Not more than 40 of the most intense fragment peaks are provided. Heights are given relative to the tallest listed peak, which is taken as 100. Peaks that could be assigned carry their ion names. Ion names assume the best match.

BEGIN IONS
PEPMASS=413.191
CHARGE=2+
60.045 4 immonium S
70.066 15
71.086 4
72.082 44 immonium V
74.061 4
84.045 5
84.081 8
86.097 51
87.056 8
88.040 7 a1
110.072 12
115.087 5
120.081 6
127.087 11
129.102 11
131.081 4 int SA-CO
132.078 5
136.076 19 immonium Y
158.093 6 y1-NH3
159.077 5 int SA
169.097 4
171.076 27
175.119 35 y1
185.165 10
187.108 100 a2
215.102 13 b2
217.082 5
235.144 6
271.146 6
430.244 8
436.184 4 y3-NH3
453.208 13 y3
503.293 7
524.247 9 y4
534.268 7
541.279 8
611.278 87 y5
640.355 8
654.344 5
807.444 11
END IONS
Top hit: DVSAYDR, probability 95%
Mods: none
Chemical formula: C34H52N10O14
Theoretical neutral mass: 824.3664 Da
Intensity explained: 58%
Bond coverage: 4 of 6
Protein: Isocitrate lyase (PA2634, Q9I0K4)
Protein's organism: Pseudomonas aeruginosa
Observed mass: 824.367 Da

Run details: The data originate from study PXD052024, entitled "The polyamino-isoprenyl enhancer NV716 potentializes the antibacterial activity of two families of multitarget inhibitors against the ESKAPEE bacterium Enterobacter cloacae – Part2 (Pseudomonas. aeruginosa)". Sample source (organism): Pseudomonas aeruginosa BWHPSA046. Sample conditions: strain: PAO1; material: total cell lysate; extract: streptavidin enrichment of desthiobiotin-clicked proteins. The peptides result from digestion with trypsin. MS instrument: Q Exactive Plus. The peak lists were processed by MaxQuant, which moves fragments of known charge to their 1+ m/z.